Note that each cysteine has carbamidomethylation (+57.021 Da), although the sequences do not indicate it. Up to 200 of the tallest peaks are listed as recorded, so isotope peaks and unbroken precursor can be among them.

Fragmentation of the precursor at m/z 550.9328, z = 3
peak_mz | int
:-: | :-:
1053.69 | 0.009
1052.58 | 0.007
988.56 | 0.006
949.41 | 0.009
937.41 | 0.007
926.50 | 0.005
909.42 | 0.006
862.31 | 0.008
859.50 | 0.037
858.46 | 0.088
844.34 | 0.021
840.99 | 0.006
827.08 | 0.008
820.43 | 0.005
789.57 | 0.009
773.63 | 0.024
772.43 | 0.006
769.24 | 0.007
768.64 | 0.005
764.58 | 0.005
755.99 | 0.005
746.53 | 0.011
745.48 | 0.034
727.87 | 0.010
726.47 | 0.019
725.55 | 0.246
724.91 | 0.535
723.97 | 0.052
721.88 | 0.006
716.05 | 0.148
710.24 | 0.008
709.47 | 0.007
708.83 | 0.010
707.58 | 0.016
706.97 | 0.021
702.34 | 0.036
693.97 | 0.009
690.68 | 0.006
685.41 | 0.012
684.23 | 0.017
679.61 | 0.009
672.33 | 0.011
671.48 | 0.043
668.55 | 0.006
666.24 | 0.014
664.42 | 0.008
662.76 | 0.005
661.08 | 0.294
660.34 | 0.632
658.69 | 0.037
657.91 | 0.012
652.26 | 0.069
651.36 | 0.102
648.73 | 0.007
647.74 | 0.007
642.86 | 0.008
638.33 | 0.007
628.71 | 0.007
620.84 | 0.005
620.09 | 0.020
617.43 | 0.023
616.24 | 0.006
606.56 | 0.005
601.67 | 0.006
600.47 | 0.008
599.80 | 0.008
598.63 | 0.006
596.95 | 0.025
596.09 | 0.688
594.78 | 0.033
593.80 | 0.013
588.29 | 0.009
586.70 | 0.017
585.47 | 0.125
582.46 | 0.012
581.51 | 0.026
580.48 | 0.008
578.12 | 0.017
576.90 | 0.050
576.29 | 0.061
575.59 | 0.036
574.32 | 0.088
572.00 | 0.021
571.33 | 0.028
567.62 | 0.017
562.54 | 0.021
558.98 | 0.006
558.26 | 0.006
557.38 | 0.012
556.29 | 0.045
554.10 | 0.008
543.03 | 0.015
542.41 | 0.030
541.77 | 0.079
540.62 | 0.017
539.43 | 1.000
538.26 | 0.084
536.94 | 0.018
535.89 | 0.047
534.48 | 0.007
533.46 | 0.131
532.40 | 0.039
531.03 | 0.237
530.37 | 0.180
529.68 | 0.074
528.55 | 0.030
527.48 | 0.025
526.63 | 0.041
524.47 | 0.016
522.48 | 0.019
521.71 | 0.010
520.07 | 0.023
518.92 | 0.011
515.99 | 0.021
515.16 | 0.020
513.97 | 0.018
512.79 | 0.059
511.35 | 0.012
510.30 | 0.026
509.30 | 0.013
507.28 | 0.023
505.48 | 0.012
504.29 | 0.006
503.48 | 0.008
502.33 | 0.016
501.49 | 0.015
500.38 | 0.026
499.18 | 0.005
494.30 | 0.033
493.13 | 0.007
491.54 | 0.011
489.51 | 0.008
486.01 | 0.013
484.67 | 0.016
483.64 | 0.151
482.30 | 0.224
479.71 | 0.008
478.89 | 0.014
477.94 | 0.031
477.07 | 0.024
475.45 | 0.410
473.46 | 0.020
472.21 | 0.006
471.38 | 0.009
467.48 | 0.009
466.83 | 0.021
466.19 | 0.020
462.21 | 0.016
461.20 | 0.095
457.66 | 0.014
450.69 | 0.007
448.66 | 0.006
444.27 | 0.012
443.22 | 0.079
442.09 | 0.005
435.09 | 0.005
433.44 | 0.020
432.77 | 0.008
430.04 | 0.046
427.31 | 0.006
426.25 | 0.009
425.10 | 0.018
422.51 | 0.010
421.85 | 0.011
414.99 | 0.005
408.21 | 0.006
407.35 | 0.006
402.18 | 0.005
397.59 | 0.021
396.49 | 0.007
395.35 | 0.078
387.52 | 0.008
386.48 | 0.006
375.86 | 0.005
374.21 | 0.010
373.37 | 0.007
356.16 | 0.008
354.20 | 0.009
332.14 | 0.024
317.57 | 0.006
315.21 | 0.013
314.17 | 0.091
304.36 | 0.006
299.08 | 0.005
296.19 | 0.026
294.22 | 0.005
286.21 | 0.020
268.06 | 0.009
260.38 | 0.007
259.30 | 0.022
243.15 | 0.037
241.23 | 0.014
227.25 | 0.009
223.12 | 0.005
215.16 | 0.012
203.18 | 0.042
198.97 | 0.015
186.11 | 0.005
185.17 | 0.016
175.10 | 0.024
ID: DSEEIQCHAVSTLR[+6.0201]
Estimated probability: 0.99
Runners-up: n/a
PTMs: a heavy SILAC label on R14; Chemical formula: C60[13C]6H109N21O26S; Error: -0.5 ppm; Matched intensity: 57%; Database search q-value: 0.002; From protein: Vacuolar protein 8 (VAC8, P39968); Species: Saccharomyces cerevisiae; Precursor neutral mass: 1649.777 Da
Ion assignments: 482.30 -> y4; 581.51 -> y5; 475.45 -> y8²⁺; 539.43 -> y9²⁺; 596.09 -> y10²⁺; 660.34 -> y11²⁺; 724.91 -> y12²⁺; 483.64 -> y12³⁺; 203.18 -> b2; 332.14 -> b3; 461.20 -> b4; 574.32 -> b5; 702.34 -> b6; 500.38 -> b8²⁺; 535.89 -> b9²⁺; 585.47 -> b10²⁺; 530.37 -> y9-H2O²⁺; 651.36 -> y11-H2O²⁺; 716.05 -> y12-H2O²⁺; 314.17 -> b3-H2O; 443.22 -> b4-H2O; 556.29 -> b5-H2O; 844.34 -> b7-H2O; 175.10 -> a2; 444.27 -> b4-H2O iso1; 462.21 -> b4 iso1; 557.38 -> b5-H2O iso1; 582.46 -> y5 iso1

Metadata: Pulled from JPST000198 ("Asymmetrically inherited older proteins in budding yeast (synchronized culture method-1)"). This sample is of Saccharomyces cerevisiae origin. The sample: material: mother cells; treatment: alpha-factor synchronization; time: one cell cycle after G1 release; fraction: fraction 4. The protease used was trypsin. The data come from LTQ Orbitrap. Expect fragment mass errors of up to 0.5 m/z.